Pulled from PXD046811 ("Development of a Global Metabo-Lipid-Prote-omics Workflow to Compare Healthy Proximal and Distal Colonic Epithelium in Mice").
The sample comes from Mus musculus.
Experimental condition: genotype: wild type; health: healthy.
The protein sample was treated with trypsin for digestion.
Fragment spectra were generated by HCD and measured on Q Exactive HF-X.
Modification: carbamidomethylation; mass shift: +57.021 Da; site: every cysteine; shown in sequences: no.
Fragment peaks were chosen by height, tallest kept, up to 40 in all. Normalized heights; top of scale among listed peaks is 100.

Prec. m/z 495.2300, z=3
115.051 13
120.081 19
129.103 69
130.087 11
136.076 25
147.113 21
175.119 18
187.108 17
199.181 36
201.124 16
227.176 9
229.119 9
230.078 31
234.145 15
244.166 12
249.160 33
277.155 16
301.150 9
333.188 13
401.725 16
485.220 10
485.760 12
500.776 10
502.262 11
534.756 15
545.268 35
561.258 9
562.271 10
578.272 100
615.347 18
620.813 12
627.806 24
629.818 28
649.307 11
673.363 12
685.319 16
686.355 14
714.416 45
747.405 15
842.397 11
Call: GGDVSVCEWYRR
Probability: 0.99
Could also be: nothing close
Chemical formula: C63H94N20O20S | Calculated mass: 1482.6674 Da | Precursor mass error: +0.5 ppm | Share of listed intensity explained: 31% | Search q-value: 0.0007 | From protein: Cytochrome c oxidase subunit 6B1 (Cox6b1, P56391) | Location: 48-59 | Organism: Mus musculus | Order not fixed by the main ion series: C7-R11
Assigned peaks: b2 (115.051); imm. Y (136.076); y1 (175.119); b3 (230.078); y6^2 (485.220); y7^2 (534.756); y8^2 (578.272); y9^2 (627.806); y10^2 (685.319)